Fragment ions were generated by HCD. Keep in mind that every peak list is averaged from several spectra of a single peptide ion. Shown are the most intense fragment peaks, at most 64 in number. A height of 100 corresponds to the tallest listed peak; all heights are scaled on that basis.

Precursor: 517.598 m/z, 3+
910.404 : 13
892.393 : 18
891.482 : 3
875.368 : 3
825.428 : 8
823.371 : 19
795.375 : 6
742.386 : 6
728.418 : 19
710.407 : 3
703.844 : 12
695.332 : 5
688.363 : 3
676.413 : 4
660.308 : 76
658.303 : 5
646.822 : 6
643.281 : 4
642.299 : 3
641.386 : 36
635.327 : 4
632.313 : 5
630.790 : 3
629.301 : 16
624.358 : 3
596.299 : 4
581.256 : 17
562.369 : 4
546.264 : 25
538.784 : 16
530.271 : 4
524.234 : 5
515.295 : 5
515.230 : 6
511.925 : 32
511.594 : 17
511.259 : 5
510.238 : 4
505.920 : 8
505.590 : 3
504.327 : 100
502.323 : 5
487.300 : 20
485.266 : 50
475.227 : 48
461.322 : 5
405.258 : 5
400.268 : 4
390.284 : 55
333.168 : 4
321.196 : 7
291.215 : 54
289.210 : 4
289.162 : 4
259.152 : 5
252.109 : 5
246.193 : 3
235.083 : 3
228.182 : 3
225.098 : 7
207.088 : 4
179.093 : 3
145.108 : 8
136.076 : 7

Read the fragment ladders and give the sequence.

Precursor record: m/z 517.598 | charge 3+ | neutral mass 1549.772 Da.

y series, C-terminal residue first, counted from water plus a proton (19.018):
y1 291.215: +272.197 = K(+144.10)
y2 390.284: +99.069 = V
y3 504.327: +114.043 = N
y4 641.386: +137.059 = H
y5 728.418: +87.032 = S
y6 891.482: +163.064 = Y
Intact peptide (MH+) less the final y ion: 659.30 = a gap that this step does not resolve

Beginning at a proton (1.007), read the b ions from the N-terminus:
b1 259.152: +258.145 = N with the terminal +144.10
b3 475.227: +216.075 = a gap that could be C + L/I, or D + T, or E + S
b4 546.264: +71.037 = A
b5 660.308: +114.044 = N
b6 823.371: +163.063 = Y
b7 910.404: +87.033 = S

From these steps alone: [+144.1021]-N(216.075 Da)ANYSHNVK[+144.1021].

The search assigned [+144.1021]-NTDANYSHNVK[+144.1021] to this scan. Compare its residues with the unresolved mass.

TD accounts for the 216.075 gap (calc. 216.075).
Peptide mass: 1549.773 Da (calculated).

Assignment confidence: 99%
Explained peaks: Imm-Y at 136.076, tag ion at 145.108, int SH-H2O at 207.088, int SH at 225.098, int HN at 252.109, b1 at 259.152, y1 at 291.215, y4++ at 321.196, y2 at 390.284, b3 at 475.227, y3-NH3 at 487.300, y3 at 504.327, parent-H2O+++ at 511.594, parent-NH3+++ at 511.925, b8-H2O++ at 515.230, b8++ at 524.234, y8-NH3++ at 530.271, y8++ at 538.784, b4 at 546.264, b9++ at 581.256, y9++ at 596.299, y4-NH3 at 624.358, b10++ at 630.790, a5 at 632.313, y4 at 641.386, b5-H2O at 642.299, b5-NH3 at 643.281, y10++ at 646.822, b5 at 660.308, y5-H2O at 710.407, y5 at 728.418, a6 at 795.375, b6 at 823.371, y6 at 891.482, b7-H2O at 892.393, b7 at 910.404